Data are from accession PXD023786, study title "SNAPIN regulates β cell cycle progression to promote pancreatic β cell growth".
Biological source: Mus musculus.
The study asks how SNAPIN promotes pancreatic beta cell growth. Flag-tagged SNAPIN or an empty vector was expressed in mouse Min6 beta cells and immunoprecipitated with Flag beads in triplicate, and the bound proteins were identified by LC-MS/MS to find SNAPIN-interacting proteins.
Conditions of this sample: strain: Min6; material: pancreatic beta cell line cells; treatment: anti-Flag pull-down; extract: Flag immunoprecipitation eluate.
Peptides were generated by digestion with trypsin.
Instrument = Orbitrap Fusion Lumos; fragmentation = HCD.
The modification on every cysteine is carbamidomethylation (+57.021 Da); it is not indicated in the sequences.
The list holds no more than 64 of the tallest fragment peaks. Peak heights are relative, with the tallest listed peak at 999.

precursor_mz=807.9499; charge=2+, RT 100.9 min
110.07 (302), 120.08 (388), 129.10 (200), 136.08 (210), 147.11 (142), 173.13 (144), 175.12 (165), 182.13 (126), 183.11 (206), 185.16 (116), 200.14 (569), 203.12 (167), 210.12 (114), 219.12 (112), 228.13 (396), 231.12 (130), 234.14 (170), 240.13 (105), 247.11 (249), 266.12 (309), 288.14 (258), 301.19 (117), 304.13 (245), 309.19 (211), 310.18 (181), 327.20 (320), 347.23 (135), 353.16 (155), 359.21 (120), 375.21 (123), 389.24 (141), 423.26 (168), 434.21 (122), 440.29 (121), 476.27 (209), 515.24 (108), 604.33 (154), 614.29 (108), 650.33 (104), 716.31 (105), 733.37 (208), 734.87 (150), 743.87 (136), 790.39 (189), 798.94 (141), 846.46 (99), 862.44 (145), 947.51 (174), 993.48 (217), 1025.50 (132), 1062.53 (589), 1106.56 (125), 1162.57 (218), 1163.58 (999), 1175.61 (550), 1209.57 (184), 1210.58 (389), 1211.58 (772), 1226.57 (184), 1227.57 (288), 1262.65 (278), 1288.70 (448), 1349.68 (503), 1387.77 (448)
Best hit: QVVLLDTLEQEISK
Estimated probability: 99%
PTMs: none; Monoisotopic mass: 1613.8876 Da; Backbone bonds with an ion: 12 of 13; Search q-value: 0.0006; Source protein: Biogenesis of lysosome-related organelles complex 1 subunit 6 (Bloc1s6, Q9R0C0); Order not fixed by the main ion series: Q1-V2
Peak labels: 147.11 = y1; 234.14 = y2; 347.23 = y3; 476.27 = y4; 604.33 = y5; 733.37 = y6; 846.46 = y7; 947.51 = y8; 1062.53 = y9; 1175.61 = y10; 1288.70 = y11; 1387.77 = y12; 228.13 = b2; 327.20 = b3; 440.29 = b4; 129.10 = y1-18; 210.12 = b2-18; 309.19 = b3-18; 310.18 = b3-17; 423.26 = b4-17; 200.14 = a2; 798.94 = precursor-18^2+